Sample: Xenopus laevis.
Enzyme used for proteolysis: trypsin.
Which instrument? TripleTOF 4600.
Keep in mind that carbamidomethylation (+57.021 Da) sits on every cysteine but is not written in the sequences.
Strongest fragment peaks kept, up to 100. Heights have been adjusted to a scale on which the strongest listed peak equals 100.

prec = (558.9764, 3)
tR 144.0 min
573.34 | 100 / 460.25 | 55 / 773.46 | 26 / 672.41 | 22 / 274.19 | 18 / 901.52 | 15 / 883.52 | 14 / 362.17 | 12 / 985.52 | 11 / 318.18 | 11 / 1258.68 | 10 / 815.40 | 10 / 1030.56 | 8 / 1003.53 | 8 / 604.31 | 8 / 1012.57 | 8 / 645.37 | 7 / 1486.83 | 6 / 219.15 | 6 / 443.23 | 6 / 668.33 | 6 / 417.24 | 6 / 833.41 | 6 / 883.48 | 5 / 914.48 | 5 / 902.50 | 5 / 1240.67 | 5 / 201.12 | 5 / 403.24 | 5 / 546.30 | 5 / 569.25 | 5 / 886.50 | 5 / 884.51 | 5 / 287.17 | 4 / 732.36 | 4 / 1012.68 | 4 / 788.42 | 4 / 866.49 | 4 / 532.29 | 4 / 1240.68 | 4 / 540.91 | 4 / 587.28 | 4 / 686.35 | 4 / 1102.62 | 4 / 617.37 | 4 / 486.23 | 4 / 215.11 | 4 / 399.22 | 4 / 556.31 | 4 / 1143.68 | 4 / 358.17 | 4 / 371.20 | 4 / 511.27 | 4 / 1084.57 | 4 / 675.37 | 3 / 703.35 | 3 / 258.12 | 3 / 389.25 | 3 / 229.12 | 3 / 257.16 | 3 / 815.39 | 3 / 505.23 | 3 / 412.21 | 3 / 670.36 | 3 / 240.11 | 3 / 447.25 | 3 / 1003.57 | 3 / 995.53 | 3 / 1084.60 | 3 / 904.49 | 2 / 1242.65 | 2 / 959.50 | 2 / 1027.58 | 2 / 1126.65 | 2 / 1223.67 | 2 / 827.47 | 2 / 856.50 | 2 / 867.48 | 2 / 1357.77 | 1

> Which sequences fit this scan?
1. AVFVDLEQTVIGEVR, probability 0.99

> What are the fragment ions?
573.34 is y(5) | 460.25 is y(4) | 773.46 is y(7) | 672.41 is y(6) | 274.19 is y(2) | 901.52 is y(8) | 883.52 is y(8)-H2O | 362.17 is int FVD | 985.52 is b(9)-H2O | 318.18 is b(3) | 1258.68 is y(11) | 1030.56 is y(9) | 1003.53 is b(9) | 645.37 is b(6) | 443.23 is y(4)-NH3 | 417.24 is b(4) | 1240.67 is y(11)-H2O | 884.51 is y(8)-NH3 | 287.17 is y(5)^2+ | 532.29 is b(5) | 617.37 is a(6) | 556.31 is y(5)-NH3 | 1084.57 is b(10)-H2O | 257.16 is y(2)-NH3 | 670.36 is y(12)-H2O^2+